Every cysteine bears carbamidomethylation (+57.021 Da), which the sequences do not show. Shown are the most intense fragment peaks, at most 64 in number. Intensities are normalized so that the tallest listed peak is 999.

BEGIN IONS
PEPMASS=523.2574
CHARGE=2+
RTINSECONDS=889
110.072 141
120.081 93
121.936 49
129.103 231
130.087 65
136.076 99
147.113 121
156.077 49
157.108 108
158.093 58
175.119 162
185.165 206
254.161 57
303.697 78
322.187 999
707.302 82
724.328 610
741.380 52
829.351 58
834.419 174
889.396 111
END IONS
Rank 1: RPPEEDFR [99%]
Modifications: none
Calculated mass: 1044.4989 Da
Cleavages seen: 3 of 7
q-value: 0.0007
Organism: Homo sapiens
Neutral mass: 1044.500 Da
Peak labels:
| m/z | ion |
|---|---|
| 175.119 | y1 |
| 322.187 | y2 |
| 254.161 | b2 |
| 724.328 | b6 |
| 157.108 | y1-H2O |
| 158.093 | y1-NH3 |
| 707.302 | b6-NH3 |
| 120.081 | immonium F |

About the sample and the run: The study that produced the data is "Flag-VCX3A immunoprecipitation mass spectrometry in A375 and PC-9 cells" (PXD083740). The sample was sourced from Homo sapiens. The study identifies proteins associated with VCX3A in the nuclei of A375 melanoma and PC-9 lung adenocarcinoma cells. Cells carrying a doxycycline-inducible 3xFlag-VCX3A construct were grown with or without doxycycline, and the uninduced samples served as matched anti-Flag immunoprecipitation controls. Sample details: material: nuclear extract; genotype: doxycycline-inducible 3xFlag-VCX3A; extract: anti-Flag immunoprecipitate. The digest was prepared with trypsin. MS/MS on Q Exactive HF, fragmentation by HCD.